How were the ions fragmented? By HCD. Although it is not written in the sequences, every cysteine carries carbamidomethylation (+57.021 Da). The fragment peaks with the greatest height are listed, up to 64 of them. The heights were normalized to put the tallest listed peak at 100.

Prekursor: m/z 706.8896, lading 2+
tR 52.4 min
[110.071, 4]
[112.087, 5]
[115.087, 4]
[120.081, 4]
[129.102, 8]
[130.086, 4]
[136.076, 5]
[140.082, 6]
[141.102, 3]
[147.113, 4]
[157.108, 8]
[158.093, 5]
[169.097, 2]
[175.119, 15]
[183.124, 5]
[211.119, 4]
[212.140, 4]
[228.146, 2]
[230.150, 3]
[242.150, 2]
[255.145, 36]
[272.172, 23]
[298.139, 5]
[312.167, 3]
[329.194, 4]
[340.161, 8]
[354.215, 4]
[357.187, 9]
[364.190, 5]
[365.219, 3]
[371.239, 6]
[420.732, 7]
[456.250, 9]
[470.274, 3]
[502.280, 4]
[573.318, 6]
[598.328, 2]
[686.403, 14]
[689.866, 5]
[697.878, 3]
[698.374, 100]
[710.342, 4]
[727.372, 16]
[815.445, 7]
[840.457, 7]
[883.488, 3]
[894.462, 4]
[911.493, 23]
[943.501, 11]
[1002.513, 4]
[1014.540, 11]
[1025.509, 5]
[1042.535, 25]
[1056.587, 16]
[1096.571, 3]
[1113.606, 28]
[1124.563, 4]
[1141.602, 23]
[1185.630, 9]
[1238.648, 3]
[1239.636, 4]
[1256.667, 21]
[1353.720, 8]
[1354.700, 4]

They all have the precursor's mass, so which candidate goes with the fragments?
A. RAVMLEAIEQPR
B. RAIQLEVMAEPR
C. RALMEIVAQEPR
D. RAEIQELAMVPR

D, that is, RAEIQELAMVPR. Matching the b and y ions to the spectrum gives 7 for A, 7 for B, 7 for C and 24 for D.

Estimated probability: 99%
Matched peaks:
- 698.374: precursor-NH3^2+
- 255.145: y2-NH3
- 1113.606: a10
- 1042.535: b9
- 272.172: y2
- 911.493: b8
- 1141.602: b10
- 1256.667: y11
- 727.372: b6
- 1056.587: y9
- 175.119: y1
- 686.403: y6
- 943.501: y8
- 1014.540: a9
- 1185.630: y10
- 456.250: b8^2+
- 357.187: b3
- 340.161: b3-NH3
- 157.108: y1-H2O
- 840.457: b7
- 815.445: y7
- 420.732: b7^2+
- 573.318: y5
- 371.239: y3
- 158.093: y1-NH3
- 1025.509: b9-NH3
- 112.087: imm R-NH3
- 364.190: b6^2+
- 211.119: b2-NH3
- 894.462: b8-NH3
- 329.194: a3
- 354.215: y3-NH3
- 710.342: b6-NH3
- 502.280: y4
- 1239.636: y11-NH3
- 697.878: precursor-H2O^2+
- 470.274: b4
- 1238.648: b11
- 242.150: int. IQ
- 598.328: b5
- 228.146: b2